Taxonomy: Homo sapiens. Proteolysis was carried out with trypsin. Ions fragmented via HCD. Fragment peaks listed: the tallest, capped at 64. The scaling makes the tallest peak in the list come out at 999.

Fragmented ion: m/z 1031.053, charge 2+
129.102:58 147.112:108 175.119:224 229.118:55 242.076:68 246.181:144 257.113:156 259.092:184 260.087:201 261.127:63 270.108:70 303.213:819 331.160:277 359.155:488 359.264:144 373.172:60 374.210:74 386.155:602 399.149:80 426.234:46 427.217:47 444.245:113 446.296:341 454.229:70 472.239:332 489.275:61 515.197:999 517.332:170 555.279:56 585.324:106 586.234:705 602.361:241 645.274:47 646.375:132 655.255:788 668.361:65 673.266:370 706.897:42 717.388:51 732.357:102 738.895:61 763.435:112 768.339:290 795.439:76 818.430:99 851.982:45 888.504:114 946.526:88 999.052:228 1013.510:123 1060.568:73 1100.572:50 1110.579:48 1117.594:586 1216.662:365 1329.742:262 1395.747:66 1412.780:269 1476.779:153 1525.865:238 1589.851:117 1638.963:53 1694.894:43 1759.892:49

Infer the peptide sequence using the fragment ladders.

Precursor m/z 1031.053, charge 2+, neutral mass 2060.091 Da.

We read the y series from the C-terminus, starting from water plus a proton (19.018):
y1 175.119: +156.101 = R
y2 303.213: +128.094 = K
y ion 489.275: +186.062 = maybe W, or A + D, or E + G; order not shown
y ion 602.361: +113.086 = L/I
y ion 717.388: +115.027 = D
y ion 818.430: +101.042 = T
y ion 946.526: +128.096 = K
y ion 1060.568: +114.042 = N
y ion 1117.594: +57.026 = G
y ion 1216.662: +99.068 = V
y ion 1329.742: +113.080 = L/I
y ion 1476.779: +147.037 = M(+15.99)
y ion 1589.851: +113.072 = L/I
How far from the last y ion to MH+? 471.25 = a gap, not read here

Series: b; read from: N-terminus; start: a proton (1.007):
b ion 260.087: +259.080 = maybe C(+57.02) + V, or M + Q; order not shown
b ion 359.155: +99.068 = V
b ion 472.239: +113.084 = L/I
b ion 585.324: +113.085 = L/I
b ion 732.357: +147.033 = M(+15.99)

From these steps alone: <259.080>VLLM(+15.99)LVGNKTDL<186.062>KR. L = Leu or Ile.

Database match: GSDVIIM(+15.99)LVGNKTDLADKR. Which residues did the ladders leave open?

Gap 259.080 -> GSD (259.080)
Gap 186.062 -> AD (186.064)
Its calculated mass is 2060.094 Da, and the precursor gives 2060.091.

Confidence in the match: 0.99
Interpreted peaks: {"175.119": "y1", "242.076": "b3-18", "260.087": "b3", "303.213": "y2", "331.160": "a4", "359.155": "b4", "374.210": "int IIM(+15.99)", "444.245": "a5", "454.229": "b5-18", "472.239": "b5", "489.275": "y4", "585.324": "b6", "602.361": "y5", "668.361": "b7-64", "706.897": "y13-64^2", "717.388": "y6", "732.357": "b7", "738.895": "y13^2", "763.435": "y14-64^2", "795.439": "y14^2", "818.430": "y7", "851.982": "y15^2", "946.526": "y8", "999.052": "precursor-64^2", "1060.568": "y9", "1100.572": "y10-17", "1117.594": "y10", "1216.662": "y11", "1329.742": "y12", "1395.747": "b14-64", "1412.780": "y13-64", "1476.779": "y13", "1525.865": "y14-64", "1589.851": "y14", "1694.894": "b17-64"}